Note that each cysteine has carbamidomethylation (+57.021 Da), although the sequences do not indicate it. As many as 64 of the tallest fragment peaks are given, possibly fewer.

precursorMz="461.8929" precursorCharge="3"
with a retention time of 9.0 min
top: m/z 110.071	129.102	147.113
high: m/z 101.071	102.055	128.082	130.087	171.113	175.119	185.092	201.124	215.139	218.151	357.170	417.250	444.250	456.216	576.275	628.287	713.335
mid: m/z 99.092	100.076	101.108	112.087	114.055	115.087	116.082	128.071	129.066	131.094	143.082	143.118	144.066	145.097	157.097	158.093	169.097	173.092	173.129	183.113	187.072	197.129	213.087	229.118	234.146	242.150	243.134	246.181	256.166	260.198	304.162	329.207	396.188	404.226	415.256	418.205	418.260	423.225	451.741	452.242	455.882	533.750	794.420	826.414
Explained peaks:
- imm. Q, 101.071
- a1, 101.108
- imm. E, 102.055
- imm. H, 110.071
- imm. R-NH3, 112.087
- y1-NH3, 158.093
- b2-NH3, 169.097
- y1, 175.119
- y6++, 357.170
- b7-NH3++, 396.188
- y3, 404.226
- prec-NH3+++, 456.216
- y9-NH3++, 533.750
- y5, 576.275
- y11++, 628.287
- y6, 713.335
- y7, 826.414
Top hit: KGDQELHGDQTR - 0.99
Chemical formula: C55H90N20O22; Calculated monoisotopic mass: 1382.6539 Da; Error: +2.2 ppm; Matched intensity: 35%; Protein: Cell adhesion molecule 3 (Cadm3, Q99N28); Protein positions: 165-176; Precursor neutral mass: 1382.657 Da; Residues whose order the peaks leave open: G2-E5, G8-D9, Q10-T11

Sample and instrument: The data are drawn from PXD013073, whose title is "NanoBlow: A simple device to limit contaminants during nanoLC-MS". The sample is from Mus musculus. The sample: material: brain tryptic digest; dose: 500 ng peptide injected. enzyme=trypsin. Acquired on Q Exactive with HCD.